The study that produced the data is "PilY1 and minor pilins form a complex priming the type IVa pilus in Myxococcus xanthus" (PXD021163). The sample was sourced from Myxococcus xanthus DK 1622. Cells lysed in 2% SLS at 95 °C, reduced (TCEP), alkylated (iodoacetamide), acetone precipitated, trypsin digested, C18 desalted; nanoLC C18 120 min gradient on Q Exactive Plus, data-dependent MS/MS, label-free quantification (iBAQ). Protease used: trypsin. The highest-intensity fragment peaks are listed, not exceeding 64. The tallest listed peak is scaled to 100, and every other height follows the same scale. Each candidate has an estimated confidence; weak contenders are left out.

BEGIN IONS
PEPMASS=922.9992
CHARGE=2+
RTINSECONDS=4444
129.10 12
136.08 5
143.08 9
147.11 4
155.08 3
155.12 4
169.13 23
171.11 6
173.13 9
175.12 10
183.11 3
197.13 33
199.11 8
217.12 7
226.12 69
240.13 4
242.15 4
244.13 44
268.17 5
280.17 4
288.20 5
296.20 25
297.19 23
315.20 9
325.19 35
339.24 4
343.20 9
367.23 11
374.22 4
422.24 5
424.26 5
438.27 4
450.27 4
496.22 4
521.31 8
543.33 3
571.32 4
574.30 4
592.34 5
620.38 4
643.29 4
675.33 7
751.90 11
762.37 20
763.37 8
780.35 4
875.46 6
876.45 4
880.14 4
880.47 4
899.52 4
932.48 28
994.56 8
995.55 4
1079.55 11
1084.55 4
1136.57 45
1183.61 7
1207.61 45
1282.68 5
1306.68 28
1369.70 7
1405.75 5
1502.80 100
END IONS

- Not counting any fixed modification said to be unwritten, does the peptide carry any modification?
  Nope.

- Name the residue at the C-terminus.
  Arginine [R].

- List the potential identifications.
  AATVPVVAGFGISTAEQAR, 99%

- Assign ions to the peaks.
  175.12 -> y1, 374.22 -> y3, 574.30 -> y5, 762.37 -> y7, 875.46 -> y8, 932.48 -> y9, 1079.55 -> y10, 1136.57 -> y11, 1207.61 -> y12, 1306.68 -> y13, 1405.75 -> y14, 1502.80 -> y15, 751.90 -> y15^2, 143.08 -> b2, 244.13 -> b3, 343.20 -> b4, 226.12 -> b3-H2O, 325.19 -> b4-H2O, 422.24 -> b5-H2O, 521.31 -> b6-H2O, 620.38 -> b7-H2O, 315.20 -> a4, 169.13 -> internal-VP-CO, 197.13 -> internal-VP, 296.20 -> internal-VPV, 367.23 -> internal-PVVA, 424.26 -> internal-PVVAG, 571.32 -> internal-PVVAGF
Likely co-fragmented peptide: IGAVHSVVFAGFSSEALR, charge 2, m/z 923.99; its peaks: 171.11 -> b2, 242.15 -> b3, 288.20 -> y2, 1084.55 -> y10, 1183.61 -> y11, 1282.68 -> y12, 1369.70 -> y13